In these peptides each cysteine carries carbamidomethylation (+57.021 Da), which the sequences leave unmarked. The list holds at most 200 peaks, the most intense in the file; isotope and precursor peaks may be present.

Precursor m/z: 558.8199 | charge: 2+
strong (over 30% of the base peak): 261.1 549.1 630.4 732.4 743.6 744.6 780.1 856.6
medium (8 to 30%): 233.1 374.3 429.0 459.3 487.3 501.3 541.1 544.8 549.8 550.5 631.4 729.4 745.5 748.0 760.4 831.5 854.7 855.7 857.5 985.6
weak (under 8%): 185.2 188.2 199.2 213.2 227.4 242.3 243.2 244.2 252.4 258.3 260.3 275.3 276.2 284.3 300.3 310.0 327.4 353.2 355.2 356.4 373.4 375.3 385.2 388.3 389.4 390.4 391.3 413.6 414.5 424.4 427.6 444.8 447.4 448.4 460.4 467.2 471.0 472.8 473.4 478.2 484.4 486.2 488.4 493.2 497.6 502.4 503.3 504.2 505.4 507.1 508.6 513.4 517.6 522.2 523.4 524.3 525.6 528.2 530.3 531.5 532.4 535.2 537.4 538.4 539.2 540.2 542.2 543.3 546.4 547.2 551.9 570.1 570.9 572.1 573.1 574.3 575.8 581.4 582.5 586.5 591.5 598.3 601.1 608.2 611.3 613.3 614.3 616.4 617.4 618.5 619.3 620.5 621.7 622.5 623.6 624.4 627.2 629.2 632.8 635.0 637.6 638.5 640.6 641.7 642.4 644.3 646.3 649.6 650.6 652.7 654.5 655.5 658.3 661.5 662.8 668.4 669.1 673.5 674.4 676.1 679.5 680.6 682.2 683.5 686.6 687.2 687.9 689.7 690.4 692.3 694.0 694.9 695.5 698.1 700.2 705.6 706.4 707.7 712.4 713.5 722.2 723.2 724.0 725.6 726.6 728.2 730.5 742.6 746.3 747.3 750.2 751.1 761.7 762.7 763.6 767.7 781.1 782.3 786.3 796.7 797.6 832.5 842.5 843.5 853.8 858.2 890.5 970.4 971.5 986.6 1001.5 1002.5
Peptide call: MELIEILQK
Est. probability: 99%
Not ruled out: none close
Molecular formula: C50H89N11O15S
Calculated mass: 1115.6260 Da
Error: -0.7 ppm
Backbone bonds with an ion: 7 of 8
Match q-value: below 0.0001
Observed mass: 1115.625 Da
Fragment ions: a(2) 233.1; b(2) 261.1; b(3) 374.3; b(3) M+1 375.3; y(3) 388.3; y(3) M+1 389.4; y(7)^2 429.0; a(4) 459.3; b(4) 487.3; b(4) M+1 488.4; y(4) 501.3; y(4) M+1 502.4; parent-H2O^2 549.8; b(5) 616.4; b(5) M+1 617.4; y(5) 630.4; y(5) M+1 631.4; b(6) 729.4; b(6) M+1 730.5; y(6) 743.6; b(7) 842.5; b(7) M+1 843.5; y(7) 856.6; y(7) M+1 857.5; y(8) 985.6; y(8) M+1 986.6

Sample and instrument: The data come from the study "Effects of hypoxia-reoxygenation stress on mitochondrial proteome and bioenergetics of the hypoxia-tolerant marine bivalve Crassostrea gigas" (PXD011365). The biological source of the sample is Magallana gigas. The sample: material: gill mitochondria; extract: phosphoprotein-enriched mitochondrial proteins. Digestion was done with trypsin. Low-resolution MS/MS; allow 0.5 m/z on fragment masses.